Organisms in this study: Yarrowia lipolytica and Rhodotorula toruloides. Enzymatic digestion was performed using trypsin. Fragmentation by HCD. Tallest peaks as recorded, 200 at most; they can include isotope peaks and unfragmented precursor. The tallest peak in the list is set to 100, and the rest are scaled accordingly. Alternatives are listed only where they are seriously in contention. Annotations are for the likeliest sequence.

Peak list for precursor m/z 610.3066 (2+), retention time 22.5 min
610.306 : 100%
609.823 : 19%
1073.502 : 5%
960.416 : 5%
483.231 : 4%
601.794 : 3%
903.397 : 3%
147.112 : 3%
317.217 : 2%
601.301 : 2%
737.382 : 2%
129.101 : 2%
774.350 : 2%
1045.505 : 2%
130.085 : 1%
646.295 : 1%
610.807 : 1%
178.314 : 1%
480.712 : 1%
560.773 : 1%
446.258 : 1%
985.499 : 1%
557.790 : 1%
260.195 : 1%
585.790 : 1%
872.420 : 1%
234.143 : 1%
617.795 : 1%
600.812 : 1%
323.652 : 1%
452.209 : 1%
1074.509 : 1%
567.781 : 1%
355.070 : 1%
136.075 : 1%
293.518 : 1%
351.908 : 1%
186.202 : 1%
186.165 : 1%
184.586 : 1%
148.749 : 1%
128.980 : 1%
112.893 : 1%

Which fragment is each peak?
147.11 y1 +K
260.20 y2 +L
317.22 y3 +G
446.26 y4 +E
737.38 y6 +YQ
483.23 b5
646.30 b6 +Y
323.65 b6(2+)
774.35 b7 +Q
903.40 b8 +E
452.21 b8(2+)
960.42 b9 +G
480.71 b9(2+)
1073.50 b10 +L
129.10 y1-18
130.09 y1-17
1045.51 y10-18
601.30 parent-18(2+)
601.79 parent-17(2+)
610.31 parent(2+)
136.08 imm. Y
610.81 parent(2+) isotope
1074.51 b10 isotope

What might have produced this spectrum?
RGGPN[+0.9840]YQEGLK
Estimated confidence: near certain, 98%